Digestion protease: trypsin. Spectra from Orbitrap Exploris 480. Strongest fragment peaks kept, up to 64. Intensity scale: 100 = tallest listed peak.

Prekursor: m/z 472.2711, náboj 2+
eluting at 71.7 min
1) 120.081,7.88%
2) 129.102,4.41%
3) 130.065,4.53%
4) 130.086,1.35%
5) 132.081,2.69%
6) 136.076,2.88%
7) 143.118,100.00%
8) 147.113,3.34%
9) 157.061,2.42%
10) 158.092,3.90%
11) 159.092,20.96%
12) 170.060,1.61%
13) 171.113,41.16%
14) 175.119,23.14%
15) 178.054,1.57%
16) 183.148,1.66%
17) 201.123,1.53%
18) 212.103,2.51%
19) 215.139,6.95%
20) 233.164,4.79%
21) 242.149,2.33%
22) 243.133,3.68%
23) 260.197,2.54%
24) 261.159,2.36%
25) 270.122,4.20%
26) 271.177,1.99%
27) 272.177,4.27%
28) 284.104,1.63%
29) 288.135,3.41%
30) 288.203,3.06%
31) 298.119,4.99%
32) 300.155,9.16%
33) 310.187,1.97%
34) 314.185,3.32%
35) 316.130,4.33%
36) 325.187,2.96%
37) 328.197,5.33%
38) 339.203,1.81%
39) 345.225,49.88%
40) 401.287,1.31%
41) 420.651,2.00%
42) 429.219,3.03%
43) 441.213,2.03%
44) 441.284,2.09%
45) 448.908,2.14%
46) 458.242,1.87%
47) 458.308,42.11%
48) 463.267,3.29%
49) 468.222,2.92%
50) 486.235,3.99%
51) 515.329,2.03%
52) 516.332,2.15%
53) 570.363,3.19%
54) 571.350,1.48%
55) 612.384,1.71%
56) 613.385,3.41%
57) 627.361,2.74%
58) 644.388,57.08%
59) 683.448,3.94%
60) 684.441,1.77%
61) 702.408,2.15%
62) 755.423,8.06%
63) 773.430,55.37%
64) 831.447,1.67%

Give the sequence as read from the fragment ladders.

Precursor m/z = 472.2711, charge = 2+, neutral mass = 942.528 Da.

y series from the C-terminal end, starting value H2O + H+ (19.018):
y1 175.119: +156.101 = R
y2 288.203: +113.084 = L/I
y3 345.225: +57.022 = G
y4 458.308: +113.083 = L/I
y5 644.388: +186.080 = W
y6 773.430: +129.042 = E
Going from the last y ion to the whole peptide (MH+): 170.10 = possibly A + V, or G + L/I (order not shown)

b-ion ladder, read starting at the N-terminus, from a single proton (1.007):
b2 171.113: +170.106 = possibly A + V, or G + L/I (order not shown)
b3 300.155: +129.042 = E
b4 486.235: +186.080 = W

Combined: [170.106 Da]EWLGLR. These steps give only the mass of each gap. L is written for L/I.

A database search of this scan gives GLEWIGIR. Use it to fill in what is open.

170.106 Da is GL, whose residues add up to 170.106.
Peptide mass: 942.529 Da (calculated).

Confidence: 99%
Peak assignments: 175.12 is y1 +R, 288.20 is y2 +I, 345.23 is y3 +G, 458.31 is y4 +I, 644.39 is y5 +W, 773.43 is y6 +E, 171.11 is b2 +GL, 300.16 is b3 +E, 486.24 is b4 +W, 158.09 is y1-NH3, 271.18 is y2-NH3, 328.20 is y3-NH3, 441.28 is y4-NH3, 627.36 is y5-NH3, 314.19 is y5-NH3(2+), 755.42 is y6-H2O, 468.22 is b4-H2O, 143.12 is a2, 458.24 is a4, 463.27 is precursor-H2O(2+), 215.14 is internal LE-CO, 243.13 is internal LE, 288.14 is internal EW-CO, 298.12 is internal EW-H2O, 316.13 is internal EW, 159.09 is imm(W)